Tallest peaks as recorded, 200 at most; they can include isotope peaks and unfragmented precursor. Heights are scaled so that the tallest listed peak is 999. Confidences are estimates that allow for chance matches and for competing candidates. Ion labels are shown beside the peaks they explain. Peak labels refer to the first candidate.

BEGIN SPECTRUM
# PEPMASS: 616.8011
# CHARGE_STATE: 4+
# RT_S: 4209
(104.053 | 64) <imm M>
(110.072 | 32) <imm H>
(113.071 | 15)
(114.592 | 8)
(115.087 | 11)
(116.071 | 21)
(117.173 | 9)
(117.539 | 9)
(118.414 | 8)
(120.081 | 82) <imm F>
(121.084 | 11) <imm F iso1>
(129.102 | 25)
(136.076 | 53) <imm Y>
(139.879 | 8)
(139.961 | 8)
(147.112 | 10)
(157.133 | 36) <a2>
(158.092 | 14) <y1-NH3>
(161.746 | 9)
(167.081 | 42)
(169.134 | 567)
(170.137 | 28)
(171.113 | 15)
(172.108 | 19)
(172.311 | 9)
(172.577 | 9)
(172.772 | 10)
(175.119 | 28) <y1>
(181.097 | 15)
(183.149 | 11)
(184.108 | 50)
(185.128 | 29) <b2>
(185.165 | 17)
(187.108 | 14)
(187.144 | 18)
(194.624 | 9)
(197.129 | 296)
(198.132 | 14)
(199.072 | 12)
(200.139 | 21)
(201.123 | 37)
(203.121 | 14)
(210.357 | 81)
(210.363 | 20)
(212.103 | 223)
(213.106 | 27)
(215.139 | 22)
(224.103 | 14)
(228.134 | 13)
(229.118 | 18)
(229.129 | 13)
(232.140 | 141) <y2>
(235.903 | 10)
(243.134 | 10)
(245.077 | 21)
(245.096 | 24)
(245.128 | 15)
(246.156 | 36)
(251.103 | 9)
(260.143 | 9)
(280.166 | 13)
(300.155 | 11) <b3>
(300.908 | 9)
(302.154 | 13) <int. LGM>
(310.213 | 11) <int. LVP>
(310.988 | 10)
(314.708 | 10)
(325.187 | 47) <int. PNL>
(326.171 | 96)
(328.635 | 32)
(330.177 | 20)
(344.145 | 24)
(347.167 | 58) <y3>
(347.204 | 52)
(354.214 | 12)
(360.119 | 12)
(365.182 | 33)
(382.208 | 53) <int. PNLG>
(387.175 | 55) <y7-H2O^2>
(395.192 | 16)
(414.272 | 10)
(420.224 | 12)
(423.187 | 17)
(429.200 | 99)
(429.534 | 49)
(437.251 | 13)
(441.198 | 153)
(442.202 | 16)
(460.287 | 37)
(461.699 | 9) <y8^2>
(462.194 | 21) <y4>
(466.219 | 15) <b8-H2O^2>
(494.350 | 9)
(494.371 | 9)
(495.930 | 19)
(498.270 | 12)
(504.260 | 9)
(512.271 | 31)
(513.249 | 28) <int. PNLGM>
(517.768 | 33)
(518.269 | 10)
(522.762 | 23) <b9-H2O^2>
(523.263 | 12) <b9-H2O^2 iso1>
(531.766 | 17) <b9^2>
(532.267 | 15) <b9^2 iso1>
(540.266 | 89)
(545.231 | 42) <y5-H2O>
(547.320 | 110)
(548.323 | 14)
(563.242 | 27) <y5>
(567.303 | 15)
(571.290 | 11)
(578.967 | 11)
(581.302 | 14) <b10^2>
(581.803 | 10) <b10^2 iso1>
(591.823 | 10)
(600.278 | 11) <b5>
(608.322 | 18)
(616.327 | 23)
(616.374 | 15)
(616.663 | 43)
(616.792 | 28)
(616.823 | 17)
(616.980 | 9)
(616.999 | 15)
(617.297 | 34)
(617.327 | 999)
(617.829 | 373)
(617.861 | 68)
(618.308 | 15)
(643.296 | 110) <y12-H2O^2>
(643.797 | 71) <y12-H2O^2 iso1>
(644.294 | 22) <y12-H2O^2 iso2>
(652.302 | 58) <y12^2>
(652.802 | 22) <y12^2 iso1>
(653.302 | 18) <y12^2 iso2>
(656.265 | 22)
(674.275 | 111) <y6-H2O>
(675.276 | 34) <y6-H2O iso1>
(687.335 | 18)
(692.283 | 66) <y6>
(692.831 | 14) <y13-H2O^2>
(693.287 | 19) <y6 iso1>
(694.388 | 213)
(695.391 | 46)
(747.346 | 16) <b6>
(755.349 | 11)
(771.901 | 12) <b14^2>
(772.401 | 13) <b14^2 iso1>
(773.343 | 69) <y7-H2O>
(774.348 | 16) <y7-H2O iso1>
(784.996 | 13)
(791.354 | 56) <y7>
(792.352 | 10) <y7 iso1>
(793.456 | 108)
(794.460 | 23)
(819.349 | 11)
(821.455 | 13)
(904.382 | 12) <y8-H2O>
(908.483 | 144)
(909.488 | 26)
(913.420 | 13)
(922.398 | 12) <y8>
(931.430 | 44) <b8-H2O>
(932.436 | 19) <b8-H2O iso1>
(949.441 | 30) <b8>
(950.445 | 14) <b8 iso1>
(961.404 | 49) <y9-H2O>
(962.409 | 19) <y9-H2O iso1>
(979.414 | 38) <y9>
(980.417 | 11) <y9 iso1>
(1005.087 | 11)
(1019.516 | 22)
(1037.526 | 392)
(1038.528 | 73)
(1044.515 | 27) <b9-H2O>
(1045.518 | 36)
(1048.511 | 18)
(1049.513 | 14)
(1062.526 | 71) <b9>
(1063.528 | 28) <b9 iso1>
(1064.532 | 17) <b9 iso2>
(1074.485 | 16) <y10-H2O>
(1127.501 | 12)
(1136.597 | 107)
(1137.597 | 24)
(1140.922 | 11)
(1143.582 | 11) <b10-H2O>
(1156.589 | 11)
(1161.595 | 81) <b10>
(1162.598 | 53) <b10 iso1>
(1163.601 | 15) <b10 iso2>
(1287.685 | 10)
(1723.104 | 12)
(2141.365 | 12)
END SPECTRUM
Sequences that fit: {"IADYHFTTLVPNLGMVETDDGR": "99%"}
Precursor error: +0.5 ppm; Intensity explained: 27%; Bond coverage: 16 of 21; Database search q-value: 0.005; Measured neutral mass: 2463.175 Da; Order not fixed by the main ion series: I1-A2, Y4-H5, P11-L13

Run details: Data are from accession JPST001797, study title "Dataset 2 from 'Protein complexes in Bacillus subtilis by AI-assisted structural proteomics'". Species: Bacillus subtilis subsp. subtilis str. 168. Recorded for this sample: strain: 168; material: cell debris (insoluble fraction); treatment: in-cell crosslinking with DSSO; fraction: SCX 2, SEC 8. Proteolysis: trypsin. Note that the instrument was Q Exactive HF.